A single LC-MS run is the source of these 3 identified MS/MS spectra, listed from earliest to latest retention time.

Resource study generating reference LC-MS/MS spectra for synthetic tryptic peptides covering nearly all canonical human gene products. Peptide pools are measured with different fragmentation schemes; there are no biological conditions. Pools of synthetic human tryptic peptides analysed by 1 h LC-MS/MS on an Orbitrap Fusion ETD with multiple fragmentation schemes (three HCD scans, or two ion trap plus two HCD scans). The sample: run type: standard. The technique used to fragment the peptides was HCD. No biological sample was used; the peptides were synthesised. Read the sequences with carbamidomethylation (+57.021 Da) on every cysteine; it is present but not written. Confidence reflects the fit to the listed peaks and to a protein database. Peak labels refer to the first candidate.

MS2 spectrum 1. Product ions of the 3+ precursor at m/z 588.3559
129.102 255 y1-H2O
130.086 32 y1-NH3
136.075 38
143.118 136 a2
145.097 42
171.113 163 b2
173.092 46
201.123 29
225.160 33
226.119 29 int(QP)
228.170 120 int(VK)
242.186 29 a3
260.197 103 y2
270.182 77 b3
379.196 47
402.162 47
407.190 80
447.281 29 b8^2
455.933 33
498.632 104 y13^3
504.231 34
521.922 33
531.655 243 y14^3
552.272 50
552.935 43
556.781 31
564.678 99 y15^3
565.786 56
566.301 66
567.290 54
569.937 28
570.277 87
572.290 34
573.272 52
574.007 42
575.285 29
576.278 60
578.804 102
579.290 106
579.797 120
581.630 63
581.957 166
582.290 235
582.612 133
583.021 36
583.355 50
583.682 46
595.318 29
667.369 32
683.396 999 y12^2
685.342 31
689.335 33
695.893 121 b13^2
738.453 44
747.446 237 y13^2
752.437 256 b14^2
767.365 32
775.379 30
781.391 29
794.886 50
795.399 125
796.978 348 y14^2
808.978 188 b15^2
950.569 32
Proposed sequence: AVVKPLERQPSNAILK
ID confidence: 0.90

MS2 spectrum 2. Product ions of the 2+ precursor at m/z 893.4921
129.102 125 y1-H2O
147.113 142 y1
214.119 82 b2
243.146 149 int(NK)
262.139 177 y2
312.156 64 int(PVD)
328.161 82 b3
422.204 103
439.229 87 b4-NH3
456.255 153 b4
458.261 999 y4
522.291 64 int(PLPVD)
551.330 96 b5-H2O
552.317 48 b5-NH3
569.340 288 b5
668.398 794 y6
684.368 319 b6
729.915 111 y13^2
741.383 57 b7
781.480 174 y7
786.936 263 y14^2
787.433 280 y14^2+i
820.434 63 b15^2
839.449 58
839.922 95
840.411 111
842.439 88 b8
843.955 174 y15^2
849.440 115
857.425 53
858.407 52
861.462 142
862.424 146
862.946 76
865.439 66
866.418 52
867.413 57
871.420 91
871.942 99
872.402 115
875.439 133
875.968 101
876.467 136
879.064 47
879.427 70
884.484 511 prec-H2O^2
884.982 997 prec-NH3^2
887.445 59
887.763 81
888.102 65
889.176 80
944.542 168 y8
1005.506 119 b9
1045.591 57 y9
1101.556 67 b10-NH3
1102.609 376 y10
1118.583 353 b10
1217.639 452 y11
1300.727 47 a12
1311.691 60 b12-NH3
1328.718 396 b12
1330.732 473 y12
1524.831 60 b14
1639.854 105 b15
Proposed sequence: VNNKLDGTYLPLPVDK
ID confidence: 0.99

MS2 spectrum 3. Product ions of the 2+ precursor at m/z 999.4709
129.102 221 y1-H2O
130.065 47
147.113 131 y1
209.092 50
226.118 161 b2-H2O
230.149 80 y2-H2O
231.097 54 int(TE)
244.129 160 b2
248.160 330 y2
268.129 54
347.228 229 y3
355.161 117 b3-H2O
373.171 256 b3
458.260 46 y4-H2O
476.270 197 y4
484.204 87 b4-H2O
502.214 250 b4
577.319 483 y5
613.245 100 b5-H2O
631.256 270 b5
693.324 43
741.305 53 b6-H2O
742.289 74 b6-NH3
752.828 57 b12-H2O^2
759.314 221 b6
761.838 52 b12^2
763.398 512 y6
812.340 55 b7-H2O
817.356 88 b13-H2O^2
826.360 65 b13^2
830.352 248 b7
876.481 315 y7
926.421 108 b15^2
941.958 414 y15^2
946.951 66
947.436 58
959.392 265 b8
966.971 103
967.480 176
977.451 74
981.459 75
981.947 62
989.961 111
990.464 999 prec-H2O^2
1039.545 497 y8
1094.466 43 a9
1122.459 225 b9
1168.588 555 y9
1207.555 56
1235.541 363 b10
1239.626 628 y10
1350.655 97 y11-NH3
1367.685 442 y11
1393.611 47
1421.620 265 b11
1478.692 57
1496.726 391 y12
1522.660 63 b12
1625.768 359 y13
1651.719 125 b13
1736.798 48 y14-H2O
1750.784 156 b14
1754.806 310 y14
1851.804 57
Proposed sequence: DKEEEQAEYLWTEVTK
ID confidence: 0.99